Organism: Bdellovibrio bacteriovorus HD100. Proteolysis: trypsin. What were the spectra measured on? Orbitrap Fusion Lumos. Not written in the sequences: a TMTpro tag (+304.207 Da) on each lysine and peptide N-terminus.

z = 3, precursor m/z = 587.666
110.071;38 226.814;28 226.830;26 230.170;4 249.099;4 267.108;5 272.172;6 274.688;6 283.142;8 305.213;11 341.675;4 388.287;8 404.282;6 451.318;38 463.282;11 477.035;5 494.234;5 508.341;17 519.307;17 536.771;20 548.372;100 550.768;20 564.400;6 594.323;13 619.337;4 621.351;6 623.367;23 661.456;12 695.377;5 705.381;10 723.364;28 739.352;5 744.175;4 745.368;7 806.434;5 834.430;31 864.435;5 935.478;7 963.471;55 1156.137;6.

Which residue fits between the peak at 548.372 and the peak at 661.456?
Between the peaks lies a gap of 113.084, matching leucine or isoleucine (L/I), for which the residue mass is 113.084.

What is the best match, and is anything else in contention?
VDWEEHLPK [0.99]

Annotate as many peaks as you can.
  110.071 imm. H
  249.099 int(EH-H2O)
  267.108 int(EH)
  274.688 y2 2+
  305.213 cleaved tag
  404.282 b1
  451.318 y1
  519.307 b2
  548.372 y2
  550.768 b6 2+
  661.456 y3
  705.381 b3
  806.434 a4
  834.430 b4
  935.478 a5
  963.471 b5

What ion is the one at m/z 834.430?
Ion b4 is the peak at m/z 834.430: the first 4 residues (VDWE), charge 1+.

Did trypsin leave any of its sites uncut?
No, none.

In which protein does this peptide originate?
SEC-independent protein translocase protein TATC (Bd2515, Q6MK94), residues 43 to 51.